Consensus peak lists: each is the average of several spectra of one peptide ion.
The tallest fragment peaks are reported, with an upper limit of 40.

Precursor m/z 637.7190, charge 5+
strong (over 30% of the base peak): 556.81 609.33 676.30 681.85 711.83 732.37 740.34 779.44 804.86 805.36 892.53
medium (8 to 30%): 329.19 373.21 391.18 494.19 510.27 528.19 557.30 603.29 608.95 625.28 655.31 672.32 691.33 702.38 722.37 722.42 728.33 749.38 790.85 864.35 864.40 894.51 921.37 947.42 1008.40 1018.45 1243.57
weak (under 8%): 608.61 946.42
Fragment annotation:
805.36 → b16++ M+1
779.44 → y7
740.34 → b15++
804.86 → b16++
711.83 → b14++
609.33 → y5
556.81 → y10++
676.30 → b13++
681.85 → y12++
892.53 → y8
732.37 → y13++
557.30 → y10++ M+1
510.27 → y4
494.19 → b5-H2O
625.28 → b6
722.42 → y6
373.21 → y3
946.42 → b19-H2O++
Assignment: THDSALADRPDTAAGEITSYGYLGIVHTPR (90%)
Modifications: none; Chemical formula: C138H214N40O47; Monoisotopic mass: 3183.5585 Da; Bonds covered: 14 of 29; Protein match: Dimethylnonatriene synthase (CYP92C5, A0A1D6HSP4); Taxon: Zea mays; Order taken from the database: T1-L6, A7-A13, S19-Y20, G21-Y22, T28-R30

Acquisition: The sample was obtained from Zea mays. Ion dissociation was performed by CID.